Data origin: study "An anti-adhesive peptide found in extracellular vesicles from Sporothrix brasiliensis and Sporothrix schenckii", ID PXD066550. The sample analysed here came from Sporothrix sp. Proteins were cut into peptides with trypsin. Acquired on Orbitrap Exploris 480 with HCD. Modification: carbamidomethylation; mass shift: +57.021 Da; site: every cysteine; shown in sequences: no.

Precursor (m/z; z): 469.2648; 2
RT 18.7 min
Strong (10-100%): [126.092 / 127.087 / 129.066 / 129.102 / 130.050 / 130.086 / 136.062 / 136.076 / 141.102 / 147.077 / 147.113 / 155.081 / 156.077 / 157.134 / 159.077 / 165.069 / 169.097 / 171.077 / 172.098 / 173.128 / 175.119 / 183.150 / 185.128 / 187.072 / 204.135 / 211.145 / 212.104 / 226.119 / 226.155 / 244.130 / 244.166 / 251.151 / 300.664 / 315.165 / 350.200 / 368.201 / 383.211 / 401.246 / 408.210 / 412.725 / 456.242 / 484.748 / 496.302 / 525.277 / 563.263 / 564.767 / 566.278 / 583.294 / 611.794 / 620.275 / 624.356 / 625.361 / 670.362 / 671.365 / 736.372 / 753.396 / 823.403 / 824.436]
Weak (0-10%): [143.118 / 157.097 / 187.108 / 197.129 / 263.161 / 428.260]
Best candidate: LAEQLHAR, probability 0.99
Theoretical neutral mass: 936.5141 Da; Bonds covered: 6 of 7; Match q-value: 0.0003; Source protein: Mannose-6-phosphate isomerase (PMI1, A0ABP0E359); Residues: 114-121; Measured neutral mass: 936.515 Da; Residues the ladder does not order: H6-A7
Assignments: a2 = 157.134; y1 = 175.119; b2 = 185.128; y6-H2O++ = 368.201; y3 = 383.211; y7++ = 412.725; y4 = 496.302; y5 = 624.356; y6-NH3 = 736.372; y6 = 753.396; y7 = 824.436